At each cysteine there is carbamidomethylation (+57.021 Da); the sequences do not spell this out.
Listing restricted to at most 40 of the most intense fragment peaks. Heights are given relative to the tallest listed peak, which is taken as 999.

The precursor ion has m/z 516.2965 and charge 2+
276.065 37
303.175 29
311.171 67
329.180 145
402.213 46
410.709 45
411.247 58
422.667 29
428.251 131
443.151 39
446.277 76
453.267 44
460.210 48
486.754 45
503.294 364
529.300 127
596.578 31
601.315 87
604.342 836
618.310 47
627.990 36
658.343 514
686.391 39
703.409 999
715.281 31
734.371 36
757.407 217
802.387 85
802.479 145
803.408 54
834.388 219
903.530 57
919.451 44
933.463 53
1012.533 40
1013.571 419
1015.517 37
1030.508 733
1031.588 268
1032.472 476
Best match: GATVVTGGK(+86.04)R, probability 90%
PTMs: hydroxyisobutyrylation on K9; Chemical formula: C43H78N14O15; Error: +1.3 ppm; Matched intensity: 48%; Bonds covered: 6 of 9; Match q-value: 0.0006; Protein's organism: Mus musculus; Order not shown by the fragments: G1-A2, G8-R10
Peak identities: 446.277 (y3+ +GK(+86.04)R); 503.294 (y4+ +G); 604.342 (y5+ +T); 703.409 (y6+ +V); 802.479 (y7+ +V); 903.530 (y8+ +T); 329.180 (b4+); 428.251 (b5+ +V); 529.300 (b6+ +T); 686.391 (y6-NH3+); 311.171 (b4-H2O+); 1031.588 (p+)

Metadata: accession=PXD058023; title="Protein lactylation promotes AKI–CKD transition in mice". In terms of species, the sample is from Mus musculus. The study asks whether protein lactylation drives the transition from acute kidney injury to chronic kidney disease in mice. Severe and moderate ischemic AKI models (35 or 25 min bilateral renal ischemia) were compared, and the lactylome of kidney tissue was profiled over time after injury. Experimental condition: material: kidney. Peptides were produced with trypsin as the protease. The data come from timsTOF Pro. Fragment m/z values are singly charged equivalents where a charge could be assigned, and as recorded otherwise.